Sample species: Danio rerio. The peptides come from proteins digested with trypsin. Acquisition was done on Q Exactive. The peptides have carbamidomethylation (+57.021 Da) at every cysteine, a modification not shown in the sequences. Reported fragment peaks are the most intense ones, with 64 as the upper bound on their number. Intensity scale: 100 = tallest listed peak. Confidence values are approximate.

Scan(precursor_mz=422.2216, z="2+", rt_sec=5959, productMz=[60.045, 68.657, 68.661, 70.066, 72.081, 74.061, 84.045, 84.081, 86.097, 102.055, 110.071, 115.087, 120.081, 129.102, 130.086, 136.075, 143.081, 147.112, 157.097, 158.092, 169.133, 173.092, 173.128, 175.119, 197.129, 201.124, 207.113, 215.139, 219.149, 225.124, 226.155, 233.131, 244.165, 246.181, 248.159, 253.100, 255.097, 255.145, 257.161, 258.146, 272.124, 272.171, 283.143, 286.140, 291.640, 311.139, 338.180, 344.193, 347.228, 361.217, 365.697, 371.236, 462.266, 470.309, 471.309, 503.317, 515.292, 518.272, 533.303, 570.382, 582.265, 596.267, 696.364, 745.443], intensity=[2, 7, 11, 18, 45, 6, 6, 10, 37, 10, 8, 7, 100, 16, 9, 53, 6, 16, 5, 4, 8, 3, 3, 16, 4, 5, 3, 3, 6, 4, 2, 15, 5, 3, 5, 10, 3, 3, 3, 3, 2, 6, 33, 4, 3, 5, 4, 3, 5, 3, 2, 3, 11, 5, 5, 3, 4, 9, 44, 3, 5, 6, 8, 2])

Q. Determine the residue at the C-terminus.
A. Residue: arginine (R).

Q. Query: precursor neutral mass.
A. From (m/z − 1.00728) × 2 we get 842.429 Da.

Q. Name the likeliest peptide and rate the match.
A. FYATSVR
Estimated confidence: 99%

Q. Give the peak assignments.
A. imm. F (120.08), imm. Y (136.08), imm. V (72.08), y5 (533.30), a2 (283.14), y1 (175.12), y4 (462.27), y6 (696.36), imm. T (74.06), b2 (311.14), y5-H2O (515.29), y1-NH3 (158.09), y3-NH3 (344.19), y2-NH3 (257.16), y3 (361.22), internal-AT (173.09), imm. S (60.05)

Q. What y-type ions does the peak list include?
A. y1, y3, y4, y5 and y6.

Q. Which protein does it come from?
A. Calreticulin (calr3b, A0A0R4IL29), residues 75 to 81.

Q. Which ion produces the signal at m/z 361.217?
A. m/z 361.217 is y3: the last 3 residues (SVR), charge 1+.

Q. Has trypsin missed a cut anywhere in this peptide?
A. None were missed.